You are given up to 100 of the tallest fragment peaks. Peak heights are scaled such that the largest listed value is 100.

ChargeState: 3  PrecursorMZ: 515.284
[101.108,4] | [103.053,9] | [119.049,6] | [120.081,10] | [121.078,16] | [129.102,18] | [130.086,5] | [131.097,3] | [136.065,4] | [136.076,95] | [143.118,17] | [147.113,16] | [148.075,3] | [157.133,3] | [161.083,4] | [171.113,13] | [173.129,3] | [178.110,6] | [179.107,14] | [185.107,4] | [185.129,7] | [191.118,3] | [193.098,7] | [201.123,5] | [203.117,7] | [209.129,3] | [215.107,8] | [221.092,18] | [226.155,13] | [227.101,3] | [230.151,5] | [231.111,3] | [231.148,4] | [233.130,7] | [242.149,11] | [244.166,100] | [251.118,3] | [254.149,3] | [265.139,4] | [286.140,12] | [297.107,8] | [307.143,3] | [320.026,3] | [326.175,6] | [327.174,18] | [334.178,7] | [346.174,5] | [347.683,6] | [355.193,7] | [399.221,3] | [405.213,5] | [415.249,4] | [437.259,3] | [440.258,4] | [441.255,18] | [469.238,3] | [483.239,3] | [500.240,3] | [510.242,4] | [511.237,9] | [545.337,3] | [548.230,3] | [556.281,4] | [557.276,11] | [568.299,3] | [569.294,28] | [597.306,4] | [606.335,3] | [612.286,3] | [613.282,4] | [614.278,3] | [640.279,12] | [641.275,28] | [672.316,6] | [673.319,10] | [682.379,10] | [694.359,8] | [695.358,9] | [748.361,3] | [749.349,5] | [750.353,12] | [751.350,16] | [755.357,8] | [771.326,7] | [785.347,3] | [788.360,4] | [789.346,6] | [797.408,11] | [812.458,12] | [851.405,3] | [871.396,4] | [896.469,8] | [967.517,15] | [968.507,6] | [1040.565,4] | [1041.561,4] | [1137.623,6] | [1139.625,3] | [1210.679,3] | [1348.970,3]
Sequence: YGIAVDLPEKVDPK
Estimated probability: 99%
Also possible: none close
Elemental formula: C71H114N16O22 | Calculated monoisotopic mass: 1542.8294 Da | Intensity explained: 42% | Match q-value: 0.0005
Assignments: immonium K (101.108), y1-H2O+ (129.102), y1-NH3+ (130.086), immonium Y (136.076), y1+ (147.113), a2+ (193.098), b2+ (221.092), y2-H2O+ (226.155), internal GIA (242.149), y2+ (244.166), internal AVD (286.140), b3+ (334.178), internal IAVD (399.221), b4+ (405.213), y4-H2O+ (440.258), internal PEKVD (569.294), y13-NH3++ (682.379), y7+ (812.458), y9+ (1040.565), y9+ M+1 (1041.561), y10+ (1139.625), y11+ (1210.679)

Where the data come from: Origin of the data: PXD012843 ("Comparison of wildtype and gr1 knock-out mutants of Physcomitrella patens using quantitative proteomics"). Derived from Physcomitrium patens. The protease here was trypsin. MS instrument: Q Exactive | fragmentation: HCD.